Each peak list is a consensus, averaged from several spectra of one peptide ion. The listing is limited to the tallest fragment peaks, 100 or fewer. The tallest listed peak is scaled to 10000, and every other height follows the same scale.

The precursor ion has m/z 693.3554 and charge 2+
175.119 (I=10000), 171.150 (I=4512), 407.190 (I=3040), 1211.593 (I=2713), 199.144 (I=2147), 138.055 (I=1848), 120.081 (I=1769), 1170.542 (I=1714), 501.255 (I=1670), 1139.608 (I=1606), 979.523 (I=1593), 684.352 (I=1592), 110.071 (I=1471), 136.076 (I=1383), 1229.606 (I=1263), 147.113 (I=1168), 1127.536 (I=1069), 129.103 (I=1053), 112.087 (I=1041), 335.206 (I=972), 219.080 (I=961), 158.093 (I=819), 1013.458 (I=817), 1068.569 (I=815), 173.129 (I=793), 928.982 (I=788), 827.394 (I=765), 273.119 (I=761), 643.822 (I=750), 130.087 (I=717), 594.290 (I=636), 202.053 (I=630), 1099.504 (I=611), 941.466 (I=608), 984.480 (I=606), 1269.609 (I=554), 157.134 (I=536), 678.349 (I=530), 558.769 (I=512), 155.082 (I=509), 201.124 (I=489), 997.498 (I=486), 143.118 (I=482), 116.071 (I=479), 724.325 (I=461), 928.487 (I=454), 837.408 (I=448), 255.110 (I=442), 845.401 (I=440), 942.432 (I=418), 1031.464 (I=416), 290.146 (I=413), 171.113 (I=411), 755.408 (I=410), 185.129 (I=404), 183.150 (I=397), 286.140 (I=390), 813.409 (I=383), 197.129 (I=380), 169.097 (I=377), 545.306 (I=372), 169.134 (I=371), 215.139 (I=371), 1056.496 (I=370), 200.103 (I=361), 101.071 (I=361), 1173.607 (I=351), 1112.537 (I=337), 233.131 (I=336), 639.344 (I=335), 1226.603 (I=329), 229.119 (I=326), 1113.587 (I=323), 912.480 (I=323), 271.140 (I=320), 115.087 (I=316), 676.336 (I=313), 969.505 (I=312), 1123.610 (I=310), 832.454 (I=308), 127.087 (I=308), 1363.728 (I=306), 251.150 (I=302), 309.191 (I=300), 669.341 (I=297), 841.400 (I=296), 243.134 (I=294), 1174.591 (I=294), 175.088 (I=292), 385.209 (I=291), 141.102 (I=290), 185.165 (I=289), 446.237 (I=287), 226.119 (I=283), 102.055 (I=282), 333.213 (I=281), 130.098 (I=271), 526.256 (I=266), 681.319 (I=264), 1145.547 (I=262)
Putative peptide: VVADFLSSVGVDR + a sodium ion in place of a proton (+21.982 Da) (site open)
Confidence: 99%
Taxon: Escherichia coli
Assigned peaks:
- 112.087: R-NH3 immonium
- 120.081: F immonium
- 143.118: int(VA-CO)
- 158.093: y1-NH3
- 171.113: int(VA)
- 171.150: a2
- 173.129: int(LS-CO)
- 175.119: y1
- 199.144: b2
- 201.124: int(LS)
- 273.119: y2-NH3
- 290.146: y2
- 407.190: b4
- 446.237: y4
- 545.306: y5
- 558.769: y10²⁺
- 594.290: y11²⁺
- 643.822: y12²⁺
- 684.352: p-H2O²⁺
- 813.409: a8
- 832.454: y8
- 841.400: b8
- 969.505: a10
- 979.523: y9
- 997.498: b10
- 1099.504: y10-NH3
- 1170.542: y11-NH3
- 1211.593: b12
- 1269.609: y12-NH3

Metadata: In terms of species, the sample is from Escherichia coli. Fragmentation = HCD.